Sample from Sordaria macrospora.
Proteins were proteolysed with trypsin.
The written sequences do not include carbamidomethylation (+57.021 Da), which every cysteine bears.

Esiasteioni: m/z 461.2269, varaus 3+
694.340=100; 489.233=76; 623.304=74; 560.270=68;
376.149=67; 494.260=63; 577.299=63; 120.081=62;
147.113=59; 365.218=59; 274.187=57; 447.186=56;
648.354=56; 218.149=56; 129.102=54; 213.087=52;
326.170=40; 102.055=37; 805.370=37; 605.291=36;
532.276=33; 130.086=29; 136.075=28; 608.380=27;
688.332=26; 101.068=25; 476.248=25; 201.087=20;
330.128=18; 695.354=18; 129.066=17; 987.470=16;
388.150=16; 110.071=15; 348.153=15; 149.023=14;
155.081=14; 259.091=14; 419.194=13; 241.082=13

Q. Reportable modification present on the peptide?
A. No reportable modification.

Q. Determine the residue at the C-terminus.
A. Lysine, written K.

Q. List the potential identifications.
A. LPDYAQAEEFAK 98%

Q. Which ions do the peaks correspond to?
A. 694.340 y6 | 489.233 b4 | 623.304 y5 | 560.270 b5 | 376.149 PDY internal | 494.260 y4 | 120.081 immonium F | 147.113 y1 | 365.218 y3 | 447.186 PDYA internal | 218.149 y2 | 129.102 y1-H2O | 213.087 PD internal | 326.170 b3 | 102.055 immonium E | 805.370 y7-NH3 | 605.291 y5-H2O | 532.276 a5 | 130.086 y1-NH3 | 136.075 immonium Y | 688.332 b6 | 476.248 y4-H2O | 201.087 AE internal | 330.128 AEE internal | 348.153 EFA internal | 259.091 EE internal | 241.082 EE-H2O internal

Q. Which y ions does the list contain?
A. y1, y2, y3, y4, y5 and y6.

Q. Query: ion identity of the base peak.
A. The identity of the m/z 694.340 peak is y6: the last 6 residues (AEEFAK), charge 1+.

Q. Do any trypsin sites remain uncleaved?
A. There are none.